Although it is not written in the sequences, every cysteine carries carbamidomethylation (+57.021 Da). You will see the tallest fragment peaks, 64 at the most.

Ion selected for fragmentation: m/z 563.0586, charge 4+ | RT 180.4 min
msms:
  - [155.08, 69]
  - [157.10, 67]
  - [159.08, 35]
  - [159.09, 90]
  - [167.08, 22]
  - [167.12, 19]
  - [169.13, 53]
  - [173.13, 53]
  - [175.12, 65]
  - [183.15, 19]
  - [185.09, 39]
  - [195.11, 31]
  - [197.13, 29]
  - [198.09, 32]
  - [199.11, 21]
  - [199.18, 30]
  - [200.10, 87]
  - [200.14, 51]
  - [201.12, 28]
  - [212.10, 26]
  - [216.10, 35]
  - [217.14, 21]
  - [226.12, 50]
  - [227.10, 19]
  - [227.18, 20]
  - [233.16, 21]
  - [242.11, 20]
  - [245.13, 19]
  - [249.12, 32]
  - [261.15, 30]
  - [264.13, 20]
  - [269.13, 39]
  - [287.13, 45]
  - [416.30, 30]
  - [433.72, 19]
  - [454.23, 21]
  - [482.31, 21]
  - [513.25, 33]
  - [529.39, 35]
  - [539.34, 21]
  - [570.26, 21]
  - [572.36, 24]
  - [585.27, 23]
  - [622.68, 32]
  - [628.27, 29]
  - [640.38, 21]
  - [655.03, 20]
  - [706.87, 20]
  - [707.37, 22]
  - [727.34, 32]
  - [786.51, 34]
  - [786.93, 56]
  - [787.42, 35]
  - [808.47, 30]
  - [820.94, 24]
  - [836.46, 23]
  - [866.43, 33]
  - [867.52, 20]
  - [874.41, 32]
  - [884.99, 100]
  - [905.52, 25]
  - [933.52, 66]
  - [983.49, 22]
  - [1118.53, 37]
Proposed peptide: AGASPPPVSELDRADAWLLRK (90%)
Modified residues: none
Monoisotopic mass: 2248.1964 Da
Explained intensity: 35%
Cleavages seen: 9 of 20
Protein: Transmembrane protein 160 (TMEM160, Q9NX00)
Residues: 45-65
Taxon: Homo sapiens
Observed mass: 2248.205 Da
Peak labels: 884.99 [y15²⁺]; 159.09 [imm. W]; 200.10 [b3]; 933.52 [y16²⁺]; 786.93 [y13²⁺]; 200.14 [y3-NH3²⁺]; 287.13 [b4]; 269.13 [b4-H2O]; 529.39 [y4]; 216.10 [int GAS]; 786.51 [y6]; 622.68 [y16³⁺]; 198.09 [int GAS-H2O]; 416.30 [y3]; 836.46 [y14²⁺]; 655.03 [y17³⁺]

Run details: The sample originates from Homo sapiens. Experimental condition: material: cell line; strain: OVKATE. Peptides were produced with trypsin as the protease. Fragmented by HCD.